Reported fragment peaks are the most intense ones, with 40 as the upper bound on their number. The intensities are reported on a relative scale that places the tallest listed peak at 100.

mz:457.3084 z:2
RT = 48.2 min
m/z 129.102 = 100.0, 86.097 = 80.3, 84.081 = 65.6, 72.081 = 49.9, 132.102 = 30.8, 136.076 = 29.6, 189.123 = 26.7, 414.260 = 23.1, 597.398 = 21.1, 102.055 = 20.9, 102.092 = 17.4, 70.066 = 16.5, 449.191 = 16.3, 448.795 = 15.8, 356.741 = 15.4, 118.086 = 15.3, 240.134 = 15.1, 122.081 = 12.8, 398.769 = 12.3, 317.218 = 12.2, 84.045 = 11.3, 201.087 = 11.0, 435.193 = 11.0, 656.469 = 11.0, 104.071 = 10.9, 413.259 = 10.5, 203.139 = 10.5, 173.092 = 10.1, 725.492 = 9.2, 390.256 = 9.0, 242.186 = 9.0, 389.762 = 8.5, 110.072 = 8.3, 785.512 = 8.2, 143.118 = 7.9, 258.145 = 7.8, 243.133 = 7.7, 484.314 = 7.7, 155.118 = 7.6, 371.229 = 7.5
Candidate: KEILLKAV [99%]
Modifications: none
Elemental formula: C43H80N10O11
Calculated mass: 912.6008 Da
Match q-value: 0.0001
Species: Homo sapiens
Neutral mass: 912.602 Da
Assignments: 86.097 is imm. L/I; 84.081 is imm. K-NH3; 72.081 is imm. V; 189.123 is y2; 597.398 is b5; 102.055 is imm. E; 448.795 is precursor-NH3++; 118.086 is y1; 240.134 is b2-H2O; 398.769 is b7++; 317.218 is y3; 84.045 is imm. E-H2O; 656.469 is y6; 725.492 is b6; 390.256 is b7-NH3++; 242.186 is int(LK); 389.762 is b7-H2O++; 785.512 is y7; 258.145 is b2; 243.133 is int(EI); 484.314 is b4; 371.229 is b3

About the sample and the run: The sample material stems from Homo sapiens. Sample conditions: strain: HMy2.C1R transfected with HLA-B*40:02; material: B lymphoblastoid cells; extract: HLA class I-bound peptides (W6/32 immunoaffinity, acid elution). The analysis was done without digesting the sample with a protease. The mass spectrometer used was Q Exactive, with HCD as the fragmentation method.